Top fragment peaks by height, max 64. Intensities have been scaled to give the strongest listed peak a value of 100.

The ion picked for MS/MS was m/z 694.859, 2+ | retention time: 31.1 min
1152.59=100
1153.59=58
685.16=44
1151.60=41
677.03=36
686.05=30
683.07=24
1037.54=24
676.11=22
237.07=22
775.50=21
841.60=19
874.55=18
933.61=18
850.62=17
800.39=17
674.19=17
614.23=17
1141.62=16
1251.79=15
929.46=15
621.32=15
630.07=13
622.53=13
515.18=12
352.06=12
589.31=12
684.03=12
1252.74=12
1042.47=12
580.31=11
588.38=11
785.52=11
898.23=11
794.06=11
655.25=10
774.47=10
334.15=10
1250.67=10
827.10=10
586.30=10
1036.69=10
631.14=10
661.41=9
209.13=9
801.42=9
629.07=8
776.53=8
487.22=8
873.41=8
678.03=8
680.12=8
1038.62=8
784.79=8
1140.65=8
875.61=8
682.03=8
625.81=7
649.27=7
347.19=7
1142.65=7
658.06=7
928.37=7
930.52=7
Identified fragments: a2 (209.13), b2 (237.07), b3-H2O (334.15), y3 (347.19), b3 (352.06), a4 (487.22), b4 (515.18), a5 (586.30), y5 (589.31), b5 (614.23), y7 (775.50), y7 13C (776.53), b7 (800.39), b7 13C (801.42), y8 (874.55), y8 13C (875.61), b8 (929.46), b8 13C (930.52), y9 (1037.54), y9 13C (1038.62), b9 (1042.47), b10 (1141.62), b10 13C (1142.65), y10 (1152.59), y10 13C (1153.59), y11 (1251.79), y11 13C (1252.74)
Proposed peptide: HVDYVADQ[Deamidated]IVTK (confidence 0.90)
PTMs: deamidation on Q8
Theoretical neutral mass: 1387.6983 Da
Protein: DNA topoisomerase 2-alpha (TOP2A, P11388)
Location: 325-336
Order not shown by the fragments: A6-D7, T11-K12

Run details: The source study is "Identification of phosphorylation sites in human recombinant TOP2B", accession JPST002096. organism=Homo sapiens. Conditions of this sample: strain: HEK293 (protein source); material: recombinant deubiquitinated TOP2B protein, gel band; treatment: ERK2 kinase; method: nano C18 LC-MS/MS, LTQ-Orbitrap Velos Pro, CID top-10. Peptides were generated by digestion with trypsin. The fragments were produced by CID. Fragment m/z values are accurate only to about 0.5.